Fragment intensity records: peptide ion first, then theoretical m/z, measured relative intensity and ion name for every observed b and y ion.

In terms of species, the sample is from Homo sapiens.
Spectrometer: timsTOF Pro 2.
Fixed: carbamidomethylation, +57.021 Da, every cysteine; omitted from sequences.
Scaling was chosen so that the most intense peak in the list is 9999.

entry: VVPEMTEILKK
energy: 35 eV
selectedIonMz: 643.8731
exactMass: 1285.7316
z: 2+
peakList:
- [388.292, 4431, "y_3"]
- [501.376, 5209, "y_4"]
- [630.419, 5151, "y_5"]
- [731.466, 9999, "y_6"]
- [862.507, 7602, "y_7"]
- [991.549, 4909, "y_8"]
- [1088.602, 5688, "y_9"]

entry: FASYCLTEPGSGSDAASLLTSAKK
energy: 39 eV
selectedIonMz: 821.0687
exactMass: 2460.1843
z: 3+
peakList:
- [275.208, 9135, "y_2"]
- [433.277, 5058, "y_4"]
- [469.208, 4079, "b_4"]
- [534.325, 4941, "y_5"]
- [629.239, 2759, "b_5"]
- [647.409, 3735, "y_6"]
- [742.323, 5229, "b_6"]
- [745.396, 8964, "y_16^2+"]
- [760.493, 3794, "y_7"]
- [809.918, 5346, "y_17^2+"]
- [843.371, 3391, "b_7"]
- [847.525, 7758, "y_8"]
- [860.442, 6952, "y_18^2+"]
- [918.562, 4941, "y_9"]
- [972.413, 517, "b_8"]
- [989.599, 2413, "y_10"]
- [1104.626, 9999, "y_11"]
- [1126.487, 4541, "b_10"]
- [1213.519, 1839, "b_11"]
- [1248.679, 5170, "y_13"]
- [1270.541, 4138, "b_12"]
- [1357.573, 4023, "b_13"]

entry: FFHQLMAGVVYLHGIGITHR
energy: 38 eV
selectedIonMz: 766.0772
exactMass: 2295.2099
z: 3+
peakList:
- [432.203, 4333, "b_3"]
- [526.310, 4399, "y_4"]
- [560.262, 5532, "b_4"]
- [565.794, 9999, "b_10^2+"]
- [583.331, 6664, "y_5"]
- [673.346, 3999, "b_5"]
- [696.415, 5068, "y_6"]
- [753.437, 4399, "y_7"]
- [804.386, 4267, "b_6"]
- [812.443, 3532, "y_15^2+"]
- [875.423, 1600, "b_7"]
- [890.495, 7133, "y_8"]
- [932.445, 2600, "b_8"]
- [933.014, 6601, "y_17^2+"]
- [1001.544, 5468, "y_18^2+"]
- [1031.513, 5200, "b_9"]
- [1166.643, 2932, "y_10"]

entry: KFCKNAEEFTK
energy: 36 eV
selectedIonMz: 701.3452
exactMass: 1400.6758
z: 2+
peakList:
- [395.229, 5112, "y_3"]
- [653.314, 5331, "y_5"]
- [678.339, 7553, "b_5"]
- [724.351, 9999, "y_6"]
- [838.394, 9110, "y_7"]
- [878.419, 4777, "b_7"]
- [1007.461, 5331, "b_8"]
- [1126.520, 5556, "y_9"]
- [1154.530, 2444, "b_9"]
- [1273.588, 4887, "y_10"]

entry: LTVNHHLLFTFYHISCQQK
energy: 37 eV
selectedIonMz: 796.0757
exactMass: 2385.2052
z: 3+
peakList:
- [563.261, 7944, "y_4"]
- [565.309, 7587, "b_5"]
- [588.830, 9784, "b_10^2+"]
- [605.787, 4255, "y_9^2+"]
- [650.293, 9999, "y_5"]
- [656.311, 4680, "y_10^2+"]
- [662.364, 5600, "b_11^2+"]
- [702.368, 1560, "b_6"]
- [743.896, 6523, "b_12^2+"]
- [763.377, 8012, "y_6"]
- [786.387, 4609, "y_12^2+"]
- [812.425, 9076, "b_13^2+"]
- [815.452, 3403, "b_7"]
- [842.929, 2766, "y_13^2+"]
- [868.967, 3901, "b_14^2+"]
- [900.436, 3191, "y_7"]
- [912.483, 4255, "b_15^2+"]
- [1056.528, 5034, "b_17^2+"]
- [1063.499, 5600, "y_8"]
- [1075.605, 1560, "b_9"]
- [1086.544, 6030, "y_17^2+"]
- [1120.557, 3474, "b_18^2+"]
- [1210.567, 3403, "y_9"]
- [1323.721, 638, "b_11"]

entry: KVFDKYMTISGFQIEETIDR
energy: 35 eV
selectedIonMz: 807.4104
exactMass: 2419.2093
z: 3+
peakList:
- [403.230, 5078, "y_3"]
- [438.227, 3169, "y_7^2+"]
- [504.278, 2442, "y_4"]
- [507.260, 4694, "b_8^2+"]
- [563.802, 4121, "b_9^2+"]
- [575.791, 2367, "y_9^2+"]
- [604.301, 4733, "y_10^2+"]
- [607.318, 8017, "b_10^2+"]
- [618.361, 1870, "b_5"]
- [633.320, 5727, "y_5"]
- [635.829, 1640, "b_11^2+"]
- [647.817, 5991, "y_11^2+"]
- [704.359, 4389, "y_12^2+"]
- [709.363, 7939, "b_12^2+"]
- [754.883, 1947, "y_13^2+"]
- [762.363, 6030, "y_6"]
- [773.392, 3894, "b_13^2+"]
- [781.424, 1335, "b_6"]
- [829.934, 3510, "b_14^2+"]
- [875.447, 9999, "y_7"]
- [894.455, 4580, "b_15^2+"]
- [912.465, 2405, "b_7"]
- [958.977, 2023, "b_16^2+"]
- [1003.505, 344, "y_8"]
- [1013.512, 3894, "b_8"]
- [1066.043, 2556, "b_18^2+"]
- [1123.556, 1755, "b_19^2+"]
- [1126.597, 1106, "b_9"]
- [1150.574, 2442, "y_9"]
- [1207.595, 420, "y_10"]
- [1213.629, 2671, "b_10"]
- [1270.650, 2252, "b_11"]
- [1294.627, 2175, "y_11"]
- [1417.718, 878, "b_12"]
- [1545.777, 344, "b_13"]

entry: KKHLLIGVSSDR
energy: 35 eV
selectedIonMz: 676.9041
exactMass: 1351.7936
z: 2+
peakList:
- [394.256, 7553, "b_3"]
- [563.278, 3191, "y_5"]
- [620.300, 9999, "y_6"]
- [620.424, 2873, "b_5"]
- [733.384, 7660, "y_7"]
- [733.508, 6806, "b_6"]
- [846.468, 5746, "y_8"]
- [889.598, 2553, "b_8"]
- [959.552, 5214, "y_9"]
- [1096.611, 7870, "y_10"]
- [1178.689, 5317, "b_11"]

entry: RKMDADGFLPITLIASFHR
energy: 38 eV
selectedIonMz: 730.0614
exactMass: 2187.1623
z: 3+
peakList:
- [359.171, 3501, "b_6^2+"]
- [459.246, 3222, "y_3"]
- [517.758, 4389, "b_9^2+"]
- [531.271, 4499, "b_4"]
- [546.278, 3667, "y_4"]
- [577.838, 3945, "y_10^2+"]
- [602.308, 6723, "b_5"]
- [617.315, 5497, "y_5"]
- [673.350, 5112, "b_12^2+"]
- [717.335, 3332, "b_6"]
- [729.892, 3444, "b_13^2+"]
- [730.399, 3554, "y_6"]
- [774.356, 3610, "b_7"]
- [786.434, 9999, "b_14^2+"]
- [843.484, 4389, "y_7"]
- [921.425, 4333, "b_8"]
- [944.531, 3278, "y_8"]
- [1007.533, 2834, "b_18^2+"]
- [1016.538, 6220, "y_18^2+"]
- [1034.509, 3332, "b_9"]
- [1057.615, 3000, "y_9"]
- [1154.668, 1500, "y_10"]
- [1345.693, 4887, "b_12"]

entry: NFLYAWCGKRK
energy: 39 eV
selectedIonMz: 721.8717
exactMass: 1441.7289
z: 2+
peakList:
- [262.119, 7460, "b_2"]
- [375.203, 6030, "b_3"]
- [488.330, 9999, "y_4"]
- [538.266, 7460, "b_4"]
- [648.361, 3332, "y_5"]
- [834.440, 6825, "y_6"]
- [905.477, 4284, "y_7"]
- [1068.541, 4365, "y_8"]
- [1181.625, 4760, "y_9"]

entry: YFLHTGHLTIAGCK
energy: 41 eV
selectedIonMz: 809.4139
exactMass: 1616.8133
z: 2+
peakList:
- [364.165, 4113, "y_3"]
- [548.286, 6855, "y_5"]
- [561.282, 5244, "b_4"]
- [662.330, 9999, "b_5"]
- [899.477, 4436, "y_8"]
- [956.498, 726, "y_9"]
- [1057.546, 2741, "y_10"]
- [1070.542, 4033, "b_9"]
- [1183.626, 1854, "b_10"]
- [1311.684, 2741, "b_12"]

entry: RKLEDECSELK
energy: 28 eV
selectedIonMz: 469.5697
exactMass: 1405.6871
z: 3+
peakList:
- [260.197, 3991, "y_2"]
- [321.682, 4394, "b_5^2+"]
- [389.239, 4555, "y_3"]
- [398.287, 9555, "b_3"]
- [476.271, 6088, "y_4"]
- [527.330, 3952, "b_4"]
- [636.302, 6933, "y_5"]
- [642.357, 9999, "b_5"]
- [765.345, 1854, "y_6"]
- [771.400, 7460, "b_6"]
- [880.372, 6894, "y_7"]
- [931.430, 2016, "b_7"]
- [1009.414, 2903, "y_8"]